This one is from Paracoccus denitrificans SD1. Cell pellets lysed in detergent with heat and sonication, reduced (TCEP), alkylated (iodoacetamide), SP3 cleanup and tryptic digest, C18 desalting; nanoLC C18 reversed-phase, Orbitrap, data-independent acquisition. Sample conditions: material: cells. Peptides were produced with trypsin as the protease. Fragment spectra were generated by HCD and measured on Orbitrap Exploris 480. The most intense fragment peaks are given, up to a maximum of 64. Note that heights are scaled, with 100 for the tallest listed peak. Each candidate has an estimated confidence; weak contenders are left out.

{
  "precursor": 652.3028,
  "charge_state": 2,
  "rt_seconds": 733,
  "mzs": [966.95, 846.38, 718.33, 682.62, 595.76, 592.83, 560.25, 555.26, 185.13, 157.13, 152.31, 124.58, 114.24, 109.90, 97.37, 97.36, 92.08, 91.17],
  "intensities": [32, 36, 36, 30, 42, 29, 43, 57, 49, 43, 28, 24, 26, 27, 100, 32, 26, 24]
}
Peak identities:
m/z 555.26: y5
m/z 718.33: y6 +Y
m/z 846.38: y7 +Q
m/z 560.25: y10++ +DGT
m/z 595.76: y11++ +A
m/z 185.13: b2 +LA
m/z 157.13: a2
Candidate peptides:
1) LADGTQYGHEGR | 90%
Mods: none | Error: -3.2 ppm | Explained intensity: 45% | Cleavages seen: 5 of 11 | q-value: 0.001 | Protein's organism: Paracoccus denitrificans | Neutral mass: 1302.591 Da